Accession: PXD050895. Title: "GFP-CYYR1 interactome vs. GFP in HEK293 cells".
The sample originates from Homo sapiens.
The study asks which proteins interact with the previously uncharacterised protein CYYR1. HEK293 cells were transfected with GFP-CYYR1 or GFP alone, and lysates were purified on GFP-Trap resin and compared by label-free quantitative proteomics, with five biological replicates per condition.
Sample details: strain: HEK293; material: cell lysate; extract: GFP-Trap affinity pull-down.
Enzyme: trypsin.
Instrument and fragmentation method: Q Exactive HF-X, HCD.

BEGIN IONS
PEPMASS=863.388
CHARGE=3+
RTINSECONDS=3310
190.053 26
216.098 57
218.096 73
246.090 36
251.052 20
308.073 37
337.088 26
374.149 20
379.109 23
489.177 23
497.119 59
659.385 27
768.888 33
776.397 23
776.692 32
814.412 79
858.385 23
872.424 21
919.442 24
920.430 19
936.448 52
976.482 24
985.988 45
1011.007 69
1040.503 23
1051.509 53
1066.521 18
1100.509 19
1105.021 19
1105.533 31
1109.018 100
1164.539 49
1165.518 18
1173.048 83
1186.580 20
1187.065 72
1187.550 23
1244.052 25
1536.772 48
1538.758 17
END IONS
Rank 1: (ac)-M(ox)M(ox)CGAPSATQPATAETQHIADQVR (weak)
Observed mass: 2587.142 Da
Peak identities:
* 190.053 = b1
* 337.088 = b2
* 497.119 = b4
* 768.888 = y14(2+)
* 1011.007 = y19(2+)
* 1066.521 = y21-NH3(2+)
* 1536.772 = y14